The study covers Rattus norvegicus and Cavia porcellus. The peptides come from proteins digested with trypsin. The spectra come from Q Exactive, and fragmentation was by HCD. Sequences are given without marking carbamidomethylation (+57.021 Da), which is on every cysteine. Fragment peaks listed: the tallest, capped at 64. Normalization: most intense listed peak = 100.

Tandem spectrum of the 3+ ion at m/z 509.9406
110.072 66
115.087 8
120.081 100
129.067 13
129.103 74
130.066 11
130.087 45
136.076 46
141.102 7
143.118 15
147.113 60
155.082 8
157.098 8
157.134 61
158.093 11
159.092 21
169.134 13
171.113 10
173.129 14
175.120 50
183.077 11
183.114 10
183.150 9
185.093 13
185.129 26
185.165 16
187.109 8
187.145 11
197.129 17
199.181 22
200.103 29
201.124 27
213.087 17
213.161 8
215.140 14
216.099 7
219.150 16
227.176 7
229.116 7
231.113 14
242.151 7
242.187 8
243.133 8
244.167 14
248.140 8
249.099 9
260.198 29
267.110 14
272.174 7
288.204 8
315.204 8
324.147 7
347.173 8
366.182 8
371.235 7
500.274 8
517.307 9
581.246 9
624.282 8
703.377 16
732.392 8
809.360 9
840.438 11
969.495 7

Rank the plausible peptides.
LAQFVEHWQELK
How sure: confident, 99%
Runners-up: none

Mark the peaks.
147.113  y1 +K
260.198  y2 +L
517.307  y4 +QE
703.377  y5 +W
840.438  y6 +H
969.495  y7 +E
185.129  b2 +LA
129.103  y1-H2O
130.087  y1-NH3
242.187  y2-H2O
371.235  y3-H2O
500.274  y4-NH3
157.134  a2
200.103  int(AQ)
215.140  int(EL-CO)
243.133  int(EL)
249.099  int(EH-H2O)
267.110  int(EH)
324.147  int(HW)
347.173  int(AQF)
366.182  int(VEH)
581.246  int(EHWQ)
110.072  immonium H
120.081  immonium F
159.092  immonium W

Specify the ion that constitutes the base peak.
m/z 120.081: immonium F, the immonium ion of phenylalanine.